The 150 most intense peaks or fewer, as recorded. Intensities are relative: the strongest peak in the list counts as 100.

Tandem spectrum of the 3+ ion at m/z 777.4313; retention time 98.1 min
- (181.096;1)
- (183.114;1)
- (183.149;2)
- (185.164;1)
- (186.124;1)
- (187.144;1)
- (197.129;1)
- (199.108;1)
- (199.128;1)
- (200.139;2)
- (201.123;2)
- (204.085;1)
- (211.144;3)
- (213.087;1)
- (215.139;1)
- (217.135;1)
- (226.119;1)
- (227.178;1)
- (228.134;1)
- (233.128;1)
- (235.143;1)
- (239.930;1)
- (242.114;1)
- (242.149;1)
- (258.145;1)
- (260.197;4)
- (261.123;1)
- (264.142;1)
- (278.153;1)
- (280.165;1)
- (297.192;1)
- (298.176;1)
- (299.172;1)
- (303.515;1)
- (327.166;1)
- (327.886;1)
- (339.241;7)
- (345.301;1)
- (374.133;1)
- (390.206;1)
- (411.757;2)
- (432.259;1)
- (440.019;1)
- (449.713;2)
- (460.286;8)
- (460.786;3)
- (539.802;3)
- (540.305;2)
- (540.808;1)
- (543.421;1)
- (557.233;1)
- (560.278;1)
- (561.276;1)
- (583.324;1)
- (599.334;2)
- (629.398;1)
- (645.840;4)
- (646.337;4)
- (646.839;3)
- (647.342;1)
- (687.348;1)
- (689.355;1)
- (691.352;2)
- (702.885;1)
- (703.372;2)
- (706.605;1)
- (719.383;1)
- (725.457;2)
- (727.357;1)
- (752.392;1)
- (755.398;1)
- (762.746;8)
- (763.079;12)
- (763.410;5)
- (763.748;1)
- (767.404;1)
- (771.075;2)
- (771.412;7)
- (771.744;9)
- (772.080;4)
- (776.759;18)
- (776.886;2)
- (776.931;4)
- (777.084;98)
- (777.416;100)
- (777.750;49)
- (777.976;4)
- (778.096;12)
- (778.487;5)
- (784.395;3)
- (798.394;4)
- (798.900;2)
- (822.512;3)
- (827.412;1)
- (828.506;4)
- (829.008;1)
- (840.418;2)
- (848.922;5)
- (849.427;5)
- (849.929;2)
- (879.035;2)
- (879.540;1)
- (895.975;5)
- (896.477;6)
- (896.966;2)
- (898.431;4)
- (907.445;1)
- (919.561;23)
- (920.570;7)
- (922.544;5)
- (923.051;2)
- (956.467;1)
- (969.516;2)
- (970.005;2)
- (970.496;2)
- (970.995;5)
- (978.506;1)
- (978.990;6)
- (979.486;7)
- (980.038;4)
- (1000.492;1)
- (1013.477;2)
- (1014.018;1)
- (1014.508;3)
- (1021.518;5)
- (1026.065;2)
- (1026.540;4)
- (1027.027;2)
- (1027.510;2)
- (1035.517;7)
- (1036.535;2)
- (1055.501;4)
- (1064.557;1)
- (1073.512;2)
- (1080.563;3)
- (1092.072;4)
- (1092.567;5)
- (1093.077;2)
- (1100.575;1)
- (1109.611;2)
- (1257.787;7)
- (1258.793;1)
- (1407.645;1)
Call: IGSNN[Deamidated]STTPTVPLKPPPPLTLGK - possible, 50%; alternatively IGSN[Deamidated]NSTTPTVPLKPPPPLTLGK - possible, 40%
Source protein: Integrator complex subunit 12 (INTS12, Q96CB8) | Position in protein: 348-370 | Precursor neutral mass: 2329.272 Da
What each peak is, taking the likeliest candidate:
725.457 → y7
822.512 → y8
411.757 → y8²⁺
919.561 → y9
460.286 → y9²⁺
1257.787 → y12
629.398 → y12²⁺
828.506 → y16²⁺
879.035 → y17²⁺
922.544 → y18²⁺
258.145 → b3
1073.512 → b11
186.124 → y2-H2O
201.123 → y4-NH3²⁺
1055.501 → b11-H2O
280.165 → internal PTV-H2O
298.176 → internal PTV
339.241 → internal PLK
374.133 → internal GSNN[Deamidated]
460.786 → y9²⁺+i
829.008 → y16²⁺+i
879.540 → y17²⁺+i
920.570 → y9+i
923.051 → y18²⁺+i
1258.793 → y12+i

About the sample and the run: Source organism: Homo sapiens. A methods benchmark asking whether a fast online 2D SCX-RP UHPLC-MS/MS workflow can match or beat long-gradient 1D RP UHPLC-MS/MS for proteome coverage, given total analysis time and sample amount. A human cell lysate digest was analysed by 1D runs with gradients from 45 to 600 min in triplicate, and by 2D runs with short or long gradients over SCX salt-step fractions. Experimental condition: run type: fraction series; material: cell lysate tryptic digest; method: 2D SCX-RP UHPLC-MS/MS, long gradients; fraction: SCX 500 mM salt step. Digestion was done with trypsin. Peptides were fragmented with HCD.